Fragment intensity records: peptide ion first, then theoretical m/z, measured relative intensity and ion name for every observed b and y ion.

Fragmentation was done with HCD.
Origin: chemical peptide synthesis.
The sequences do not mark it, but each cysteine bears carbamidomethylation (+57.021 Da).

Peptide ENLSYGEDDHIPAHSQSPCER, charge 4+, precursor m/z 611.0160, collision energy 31
175.12 6 y1
244.09 29 b2
500.72 11 y8^2
511.90 6 y13^3
550.24 9 y14^3
561.24 15 y4
584.76 44 y10^2
593.26 27 y15^3
607.27 10 b5
612.26 100 y16^3
641.30 16 y11^2
648.28 9 y5
666.62 83 y17^3
695.63 84 y18^3
733.32 24 y19^3
767.35 9 y13^2
776.34 11 y6
863.37 25 y7
917.89 24 y16^2
1000.43 9 y8
1168.52 14 y10
1281.60 6 y11

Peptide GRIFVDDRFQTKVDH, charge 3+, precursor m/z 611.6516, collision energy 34
156.08 100 y1
214.13 6 b2
271.10 24 y2
370.17 5 y3
480.26 7 b8^2
498.27 1 y4
515.78 5 y8^2
573.29 15 y9^2
617.82 5 b10^2
688.38 45 b6
732.39 24 b12^2
753.87 3 y12^2
781.93 7 b13^2
803.40 11 b7
839.44 36 b14^2

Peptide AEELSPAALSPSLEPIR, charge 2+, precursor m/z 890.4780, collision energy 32
175.12 3 y1
201.09 21 b2
330.13 25 b3
385.26 13 y3
443.21 7 b4
514.30 5 y4
530.25 10 b5
625.86 12 y12^2
669.37 1 y13^2
769.37 5 b8
811.47 39 y7
882.46 4 b9
898.50 43 y8
1011.58 25 y9
1082.62 14 y10
1153.66 9 y11
1250.71 100 y12
1337.74 23 y13
1450.83 2 y14

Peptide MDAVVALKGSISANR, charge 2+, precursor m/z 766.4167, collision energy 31
175.12 27 y1
247.07 8 b2
318.11 61 b3
417.18 46 b4
447.23 6 y4
508.80 8 y10^2
516.25 7 b5
558.33 26 y11^2
587.29 14 b6
643.38 20 y13^2
647.35 13 y6
700.37 5 b7
704.37 100 y7
832.46 67 y8
945.55 54 y9
1016.58 79 y10
1115.65 54 y11

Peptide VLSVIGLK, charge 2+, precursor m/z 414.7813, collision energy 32
147.11 14 y1
213.16 20 b2
260.20 8 y2
300.19 7 b3
317.22 39 y3
430.30 36 y4
529.37 9 y5
616.40 100 y6
729.49 29 y7

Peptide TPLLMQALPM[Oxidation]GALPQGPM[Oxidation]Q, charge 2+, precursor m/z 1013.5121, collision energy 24
147.08 1 y1
294.11 1 y2
312.19 1 b3
391.16 13 y3
425.28 2 b4
448.19 22 y4
556.32 2 b5
576.24 1 y5
673.30 100 y6
684.37 3 b6
755.41 10 b7
786.38 10 y7
857.42 1 y8
868.50 35 b8
914.44 1 y9
965.55 1 b9
1061.48 1 y10
1112.58 2 b10
1158.53 27 y11
1169.61 1 b11
1240.64 8 b12
1271.61 2 y12
1342.65 1 y13
1353.73 35 b13
1450.78 1 b14
1470.71 1 y14
1578.84 5 b15
1601.75 1 y15
1635.86 3 b16
1714.83 1 y16

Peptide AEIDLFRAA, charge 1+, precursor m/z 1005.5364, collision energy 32
201.09 17 b2
314.17 3 b3
317.19 5 y3
429.20 34 b4
464.26 8 y4
542.28 13 b5
577.35 100 y5
689.35 4 b6
692.37 7 y6
805.46 28 y7
845.45 27 b7
916.49 7 b8
934.50 25 y8

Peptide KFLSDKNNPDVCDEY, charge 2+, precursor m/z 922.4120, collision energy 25
182.08 3 y1
276.17 14 b2
311.12 6 y2
389.25 18 b3
426.15 4 y3
476.29 6 b4
580.29 10 b10^2
586.18 43 y4
591.31 19 b5
629.82 13 b11^2
685.25 11 y5
709.84 21 b12^2
719.41 11 b6
767.35 96 b13^2
831.88 100 b14^2
833.45 7 b7
858.36 7 y14^2
897.33 52 y7
947.49 48 b8
1011.37 6 y8
1159.57 18 b10
1253.51 8 y10
1258.64 30 b11
1455.57 6 y12